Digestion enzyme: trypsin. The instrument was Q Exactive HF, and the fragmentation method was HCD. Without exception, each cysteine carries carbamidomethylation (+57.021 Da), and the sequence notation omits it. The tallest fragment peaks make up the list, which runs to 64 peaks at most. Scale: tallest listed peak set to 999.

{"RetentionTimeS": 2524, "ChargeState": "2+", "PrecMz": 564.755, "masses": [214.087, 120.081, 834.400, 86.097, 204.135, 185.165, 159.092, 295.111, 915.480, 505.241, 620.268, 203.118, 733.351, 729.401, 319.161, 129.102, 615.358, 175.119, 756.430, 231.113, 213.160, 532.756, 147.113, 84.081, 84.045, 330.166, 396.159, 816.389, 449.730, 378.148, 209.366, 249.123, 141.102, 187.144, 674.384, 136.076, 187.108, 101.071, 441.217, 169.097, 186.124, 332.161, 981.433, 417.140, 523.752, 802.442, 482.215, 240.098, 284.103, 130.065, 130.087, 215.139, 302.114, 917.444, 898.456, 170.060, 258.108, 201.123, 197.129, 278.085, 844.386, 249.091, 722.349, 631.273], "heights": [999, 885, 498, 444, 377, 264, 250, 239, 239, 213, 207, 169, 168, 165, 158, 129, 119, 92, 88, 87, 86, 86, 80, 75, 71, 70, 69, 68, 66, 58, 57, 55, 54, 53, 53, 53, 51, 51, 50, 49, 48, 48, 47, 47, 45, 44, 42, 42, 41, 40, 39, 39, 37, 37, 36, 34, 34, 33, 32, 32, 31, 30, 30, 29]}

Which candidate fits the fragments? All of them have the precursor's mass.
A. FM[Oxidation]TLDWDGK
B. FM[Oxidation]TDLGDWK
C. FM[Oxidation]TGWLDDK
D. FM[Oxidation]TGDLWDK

Choice A, FM[Oxidation]TLDWDGK. Matched b and y ions by option: 10 for A, 7 for B, 6 for C and 6 for D.

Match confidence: high, 99%
Explained peaks: {"y1": 147.11, "y2": 204.14, "y3": 319.16, "y4": 505.24, "y5": 620.27, "y6": 733.35, "y7": 834.40, "y8": 981.43, "b2": 295.11, "b3": 396.16, "y1-H2O": 129.10, "y1-NH3": 130.09, "y2-H2O": 186.12, "y2-NH3": 187.11, "y7-H2O": 816.39, "y8-H2O++": 482.22, "b2-CH4SO": 231.11, "b3-CH4SO": 332.16, "b3-H2O": 378.15, "parent-CH4SO++": 532.76, "int(TL-CO)": 187.14, "int(TL-H2O)": 197.13, "int(TL)": 215.14, "int(M[Oxidation]T)": 249.09, "int(DW)": 302.11, "int(TLD)": 330.17, "int(DWD)": 417.14, "imm K-NH3": 84.08, "imm L/I": 86.10, "imm F": 120.08, "imm W": 159.09}